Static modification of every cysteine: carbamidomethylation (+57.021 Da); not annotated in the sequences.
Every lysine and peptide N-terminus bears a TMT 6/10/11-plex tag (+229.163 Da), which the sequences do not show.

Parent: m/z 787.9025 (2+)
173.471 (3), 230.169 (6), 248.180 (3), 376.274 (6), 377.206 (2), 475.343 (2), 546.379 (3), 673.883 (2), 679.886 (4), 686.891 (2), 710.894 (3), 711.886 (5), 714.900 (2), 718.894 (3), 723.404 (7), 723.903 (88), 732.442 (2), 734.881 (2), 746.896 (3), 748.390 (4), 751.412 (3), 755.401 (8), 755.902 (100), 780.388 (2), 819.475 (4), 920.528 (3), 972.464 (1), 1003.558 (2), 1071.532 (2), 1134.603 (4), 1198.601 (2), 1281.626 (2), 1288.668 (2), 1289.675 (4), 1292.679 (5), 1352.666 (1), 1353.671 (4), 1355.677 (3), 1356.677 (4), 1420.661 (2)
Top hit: M(+15.99)MM(+15.99)TSGEAVK
Probability: 45%
Other candidates: M(+15.99)M(+15.99)MTSGEAVK 40%
Source protein: ADP/ATP translocase (CTHT_0015330, G0S1Y8); Protein's organism: Chaetomium thermophilum
Assigned peaks for the first candidate: 230.17 [tag ion], 376.27 [y1], 377.21 [b1], 475.34 [y2], 546.38 [y3], 732.44 [y5], 755.90 [p-CH4SO++], 819.48 [y6], 920.53 [y7], 1003.56 [y8-CH4SO], 1134.60 [y9-CH4SO], 1198.60 [y9]

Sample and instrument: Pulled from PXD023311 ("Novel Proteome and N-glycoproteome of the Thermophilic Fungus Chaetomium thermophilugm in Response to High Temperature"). The sample was sourced from Thermochaetoides thermophila. The sample: strain: CGMCC 3.17990; material: mycelium; medium: CCM medium; time: 3 days growth; temperature: 30, 50 and 55 °C mixed in one TMT set; fraction: 9. enzyme=trypsin. Peptides were fragmented with HCD and the spectra were recorded on Q Exactive Plus.